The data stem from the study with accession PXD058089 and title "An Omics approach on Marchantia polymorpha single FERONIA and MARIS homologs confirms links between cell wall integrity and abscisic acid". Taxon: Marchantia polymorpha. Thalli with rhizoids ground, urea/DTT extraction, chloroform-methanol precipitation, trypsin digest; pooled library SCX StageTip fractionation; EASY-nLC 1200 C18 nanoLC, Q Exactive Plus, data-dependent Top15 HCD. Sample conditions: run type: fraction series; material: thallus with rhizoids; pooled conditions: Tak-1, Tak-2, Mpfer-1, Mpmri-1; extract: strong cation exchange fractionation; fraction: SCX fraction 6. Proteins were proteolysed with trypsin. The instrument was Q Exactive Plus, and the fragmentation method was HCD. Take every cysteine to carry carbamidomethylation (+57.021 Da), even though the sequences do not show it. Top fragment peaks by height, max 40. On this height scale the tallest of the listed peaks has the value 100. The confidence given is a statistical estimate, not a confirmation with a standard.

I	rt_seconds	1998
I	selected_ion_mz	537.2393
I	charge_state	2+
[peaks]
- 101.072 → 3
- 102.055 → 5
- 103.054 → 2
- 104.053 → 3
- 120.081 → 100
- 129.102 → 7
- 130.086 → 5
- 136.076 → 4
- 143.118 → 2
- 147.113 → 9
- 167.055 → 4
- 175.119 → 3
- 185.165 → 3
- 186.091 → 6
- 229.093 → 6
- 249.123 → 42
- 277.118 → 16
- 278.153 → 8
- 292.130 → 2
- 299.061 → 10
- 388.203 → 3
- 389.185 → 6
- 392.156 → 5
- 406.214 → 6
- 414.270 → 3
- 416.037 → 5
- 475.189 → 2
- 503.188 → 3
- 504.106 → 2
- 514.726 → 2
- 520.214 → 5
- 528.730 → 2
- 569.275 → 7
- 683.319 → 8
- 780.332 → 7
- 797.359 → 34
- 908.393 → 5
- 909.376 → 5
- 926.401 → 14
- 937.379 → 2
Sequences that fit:
  FENNYQMK	very strong
PTMs: none
Chemical formula: C47H68N12O15S
Precursor error: -0.7 ppm
Matched intensity: 86%
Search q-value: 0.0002
Protein: Uncharacterized protein (AXG93_3253s1090, A0A176WQE4)
Residues: 191-198
Taxon: Marchantia polymorpha
Residues whose order the peaks leave open: none
Marked peaks:
ion	m/z
y1	147.113
y2	278.153
y3	406.214
y4	569.275
y5	683.319
y6	797.359
y7	926.401
b2	277.118
y1-H2O	129.102
y1-NH3	130.086
y3-H2O	388.203
y3-NH3	389.185
y6-NH3	780.332
y7-H2O	908.393
y7-NH3	909.376
a2	249.123
precursor-NH3++	528.730
int(NN)	229.093
int(YQ)	292.130
int(NNY)	392.156
int(NNYQ)	520.214
imm Q	101.072
imm E	102.055
imm M	104.053
imm F	120.081
imm Y	136.076